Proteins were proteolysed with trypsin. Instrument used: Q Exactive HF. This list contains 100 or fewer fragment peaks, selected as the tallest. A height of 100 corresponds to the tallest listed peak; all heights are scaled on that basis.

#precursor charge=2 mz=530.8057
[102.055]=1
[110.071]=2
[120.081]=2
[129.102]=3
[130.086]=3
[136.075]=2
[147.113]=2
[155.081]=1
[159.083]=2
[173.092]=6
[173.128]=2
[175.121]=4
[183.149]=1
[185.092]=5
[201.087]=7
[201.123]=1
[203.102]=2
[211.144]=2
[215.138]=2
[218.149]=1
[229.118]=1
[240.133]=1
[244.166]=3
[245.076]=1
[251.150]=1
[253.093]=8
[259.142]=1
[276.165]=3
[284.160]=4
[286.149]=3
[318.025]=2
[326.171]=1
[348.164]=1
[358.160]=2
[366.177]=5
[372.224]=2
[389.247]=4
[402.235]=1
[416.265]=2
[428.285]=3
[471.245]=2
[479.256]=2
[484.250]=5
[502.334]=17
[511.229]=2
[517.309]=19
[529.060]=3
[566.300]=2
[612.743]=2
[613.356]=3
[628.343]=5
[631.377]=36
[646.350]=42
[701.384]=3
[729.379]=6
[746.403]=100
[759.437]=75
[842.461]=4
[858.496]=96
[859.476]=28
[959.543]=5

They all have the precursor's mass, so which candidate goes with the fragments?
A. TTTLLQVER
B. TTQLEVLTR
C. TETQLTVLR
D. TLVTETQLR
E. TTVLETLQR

E
Matching the b and y ions to the spectrum gives 4 for A, 6 for B, 2 for C, 6 for D and 8 for E.

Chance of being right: 99%
Peak labels: 175.121 y1 | 416.265 y3 | 517.309 y4 | 646.350 y5 | 759.437 y6 | 858.496 y7 | 959.543 y8 | 203.102 b2 | 286.149 y2-NH3 | 628.343 y5-H2O | 185.092 b2-H2O | 284.160 b3-H2O | 173.128 int TV-CO | 201.123 int TV | 215.138 int TL | 102.055 imm E